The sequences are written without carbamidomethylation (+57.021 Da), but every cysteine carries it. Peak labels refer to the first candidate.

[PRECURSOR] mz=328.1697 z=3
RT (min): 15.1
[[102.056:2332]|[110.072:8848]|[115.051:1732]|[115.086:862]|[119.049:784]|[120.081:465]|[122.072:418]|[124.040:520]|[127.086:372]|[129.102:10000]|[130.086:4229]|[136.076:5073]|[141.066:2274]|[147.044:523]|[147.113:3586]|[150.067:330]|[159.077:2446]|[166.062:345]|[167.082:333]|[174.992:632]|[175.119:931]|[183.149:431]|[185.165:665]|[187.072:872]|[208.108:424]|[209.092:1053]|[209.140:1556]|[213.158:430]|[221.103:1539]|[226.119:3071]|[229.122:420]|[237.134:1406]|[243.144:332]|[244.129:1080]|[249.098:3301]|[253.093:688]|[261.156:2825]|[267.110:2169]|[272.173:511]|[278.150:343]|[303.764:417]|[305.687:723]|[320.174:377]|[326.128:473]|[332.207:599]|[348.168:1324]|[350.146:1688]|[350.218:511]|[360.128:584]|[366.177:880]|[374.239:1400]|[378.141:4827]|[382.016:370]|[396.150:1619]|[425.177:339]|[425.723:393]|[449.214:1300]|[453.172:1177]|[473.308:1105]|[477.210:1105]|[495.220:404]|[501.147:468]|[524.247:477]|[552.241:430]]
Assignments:
ion	m/z
immonium E	102.06
immonium H	110.07
b2+	115.05
y1-H2O+	129.10
y1-NH3+	130.09
y1+	147.11
y2-H2O+	243.14
y2-NH3+	244.13
y2+	261.16
y5++	305.69
internal EHV-H2O	348.17
internal HVL	350.22
internal EHV	366.18
y3+	374.24
internal EEH-H2O	378.14
internal EEH	396.15
y7-H2O++	425.72
internal GEEH	453.17
y4+	473.31
internal EEHV	495.22
Plausible peptides:
#1 GGEEHVLNK: confident, 99%
Chemical formula: C41H67N13O15 | Mass error: -0.7 ppm | Backbone bonds with an ion: 6 of 8 | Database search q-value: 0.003 | Protein: Larval serum protein 2 (Lsp2, Q24388) | Protein positions: 244-252 | Measured neutral mass: 981.487 Da | Order taken from the database: none

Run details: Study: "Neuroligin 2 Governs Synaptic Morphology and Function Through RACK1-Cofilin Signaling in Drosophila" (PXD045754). Sample origin: Drosophila melanogaster. The proteins had been digested by trypsin. Note that the data were acquired on Q Exactive with HCD fragmentation.